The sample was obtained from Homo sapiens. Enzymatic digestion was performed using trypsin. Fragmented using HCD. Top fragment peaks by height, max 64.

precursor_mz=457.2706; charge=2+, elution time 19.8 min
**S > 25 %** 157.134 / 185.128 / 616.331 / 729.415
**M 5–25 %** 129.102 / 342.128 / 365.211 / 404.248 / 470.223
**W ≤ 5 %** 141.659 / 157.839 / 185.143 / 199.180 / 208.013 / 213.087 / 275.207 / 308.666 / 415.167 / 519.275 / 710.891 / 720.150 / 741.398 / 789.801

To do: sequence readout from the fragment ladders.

The neutral mass of the precursor (m/z 457.2706, 2+) is 912.527 Da.

y ladder (C-terminus first), start = water + proton (19.018):
y2 275.207: +256.189 = perhaps K + K
y3 404.248: +129.041 = E
y4 519.275: +115.027 = D
y5 616.331: +97.056 = P
y6 729.415: +113.084 = L/I
What is left from the last y ion to MH+: 184.12 = a gap consistent with A + L/I

Result: <184.12>LPDE<256.189>, incomplete where a mass is shown. Mass does not tell L from I, so L stands for either.

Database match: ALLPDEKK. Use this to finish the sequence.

184.12: AL, 184.121 by calculation
256.189: KK, 256.190 by calculation
Calculated mass 912.528 Da; observed 912.527 Da.

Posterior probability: 0.99
Interpreted peaks: y1-H2O (129.10), a2 (157.13), b2 (185.13), int PD (213.09), y2 (275.21), y5^2 (308.67), int PDE (342.13), y6^2 (365.21), y3 (404.25), int PDEK (470.22), y4 (519.28), y5 (616.33), y6 (729.42)